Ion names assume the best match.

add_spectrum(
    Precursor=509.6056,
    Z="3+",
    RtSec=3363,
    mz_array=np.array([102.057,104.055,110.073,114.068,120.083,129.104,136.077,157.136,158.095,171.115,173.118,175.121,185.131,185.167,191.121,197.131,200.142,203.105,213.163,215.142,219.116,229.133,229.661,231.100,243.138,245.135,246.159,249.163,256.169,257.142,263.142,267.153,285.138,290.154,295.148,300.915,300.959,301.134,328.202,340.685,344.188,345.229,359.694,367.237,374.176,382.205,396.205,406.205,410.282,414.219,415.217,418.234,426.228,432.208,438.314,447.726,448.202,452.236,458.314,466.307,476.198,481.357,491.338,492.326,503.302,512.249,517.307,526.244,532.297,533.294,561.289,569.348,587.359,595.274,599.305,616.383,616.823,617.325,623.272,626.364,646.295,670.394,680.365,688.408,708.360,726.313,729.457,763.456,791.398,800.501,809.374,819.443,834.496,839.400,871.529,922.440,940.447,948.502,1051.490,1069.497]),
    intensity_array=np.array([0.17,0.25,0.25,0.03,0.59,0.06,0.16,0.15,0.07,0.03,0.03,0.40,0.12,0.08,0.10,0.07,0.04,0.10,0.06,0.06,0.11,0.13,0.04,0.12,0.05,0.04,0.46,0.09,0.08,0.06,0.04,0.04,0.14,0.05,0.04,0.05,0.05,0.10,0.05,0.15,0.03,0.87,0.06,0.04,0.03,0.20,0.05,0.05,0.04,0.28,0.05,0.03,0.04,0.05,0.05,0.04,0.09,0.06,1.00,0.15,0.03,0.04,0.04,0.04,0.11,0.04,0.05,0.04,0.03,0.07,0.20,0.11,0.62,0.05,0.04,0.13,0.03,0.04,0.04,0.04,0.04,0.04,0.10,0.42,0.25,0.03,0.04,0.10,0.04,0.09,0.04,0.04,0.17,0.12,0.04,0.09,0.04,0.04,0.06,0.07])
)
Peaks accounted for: 175.12 (y1 +R), 246.16 (y2 +A), 345.23 (y3 +V), 173.12 (y3²⁺), 458.31 (y4 +L), 229.66 (y4²⁺), 587.36 (y5 +E), 688.41 (y6 +T), 819.44 (y7 +M), 414.22 (b3 +LYH), 561.29 (b4 +F), 708.36 (b5 +F), 839.40 (b6 +M), 940.45 (b7 +T), 1069.50 (b8 +E), 158.10 (y1-NH3), 229.13 (y2-NH3), 328.20 (y3-NH3), 569.35 (y5-H2O), 670.39 (y6-H2O), 948.50 (y8-H2O), 616.82 (y10-H2O²⁺), 396.21 (b3-H2O), 922.44 (b7-H2O), 1051.49 (b8-H2O), 526.24 (b8-H2O²⁺), 249.16 (a2), 533.29 (a4), 680.37 (a5), 171.12 (internal VA), 185.17 (internal LV-CO), 203.11 (internal TE-CO), 213.16 (internal LV), 215.14 (internal EL-CO), 231.10 (internal TE), 243.14 (internal EL), 257.14 (internal HF-CO), 267.15 (internal FF-CO), 285.14 (internal HF), 295.15 (internal FF), 301.13 (internal YH), 344.19 (internal TEL), 432.21 (internal HFF), 448.20 (internal YHF), 595.27 (internal YHFF), 102.06 (imm(E)), 104.06 (imm(M)), 110.07 (imm(H)), 120.08 (imm(F)), 136.08 (imm(Y)), 617.33 (y10-H2O²⁺ isotope)
Suggested sequence: LYHFFMTELVAR
Match probability: 0.99
Could also be: nothing close
Mods: none
Formula: C73H107N17O17S
Theoretical neutral mass: 1525.7752 Da
Precursor error: +13.0 ppm
Matched intensity: 72%
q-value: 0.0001
Observed mass: 1525.795 Da

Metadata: The peptides come from proteins digested with trypsin. Fragmentation was carried out by HCD, with Q Exactive HF-X as the instrument.